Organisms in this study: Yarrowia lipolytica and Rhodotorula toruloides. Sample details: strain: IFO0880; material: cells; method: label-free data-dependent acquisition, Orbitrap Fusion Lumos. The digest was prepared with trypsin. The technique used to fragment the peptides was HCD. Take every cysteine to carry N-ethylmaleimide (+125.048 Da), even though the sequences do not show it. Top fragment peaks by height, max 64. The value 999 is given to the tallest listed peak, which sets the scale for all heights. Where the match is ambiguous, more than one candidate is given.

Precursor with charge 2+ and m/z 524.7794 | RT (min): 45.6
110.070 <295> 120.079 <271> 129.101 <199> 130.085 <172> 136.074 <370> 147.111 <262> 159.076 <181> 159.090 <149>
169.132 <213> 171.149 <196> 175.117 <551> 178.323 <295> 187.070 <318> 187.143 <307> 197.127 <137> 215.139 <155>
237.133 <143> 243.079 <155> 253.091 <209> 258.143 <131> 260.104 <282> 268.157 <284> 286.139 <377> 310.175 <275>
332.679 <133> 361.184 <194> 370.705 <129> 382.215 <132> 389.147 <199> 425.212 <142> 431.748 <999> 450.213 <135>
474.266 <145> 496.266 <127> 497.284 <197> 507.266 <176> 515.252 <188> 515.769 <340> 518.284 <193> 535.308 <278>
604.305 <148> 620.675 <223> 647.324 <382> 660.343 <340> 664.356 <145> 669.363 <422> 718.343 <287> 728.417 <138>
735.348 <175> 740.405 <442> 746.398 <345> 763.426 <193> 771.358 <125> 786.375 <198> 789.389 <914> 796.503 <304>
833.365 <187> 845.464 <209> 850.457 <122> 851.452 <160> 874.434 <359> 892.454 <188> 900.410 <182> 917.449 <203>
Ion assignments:
  431.748 y7^2+
  175.117 y1
  647.324 y5-17
  286.139 b3
  874.434 b8
  746.398 y6-17
  515.769 precursor-18^2+
  187.070 b2
  718.343 b7
  268.157 y4^2+
  535.308 y4
  120.079 Imm-F
  845.464 y7-17
  518.284 y4-17
  763.426 y6
  159.076 a2
  664.356 y5
  332.679 y5^2+
  382.215 y6^2+
  258.143 a3
  496.266 y8^2+
Peptide call: GEVVEGFRR (confidence 0.99)
Modifications: none; Formula: C45H73N15O14; Monoisotopic mass: 1047.5461 Da; Backbone bonds with an ion: 7 of 8; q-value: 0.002; Neutral mass: 1047.544 Da; Cleavage: one end was not made by the enzyme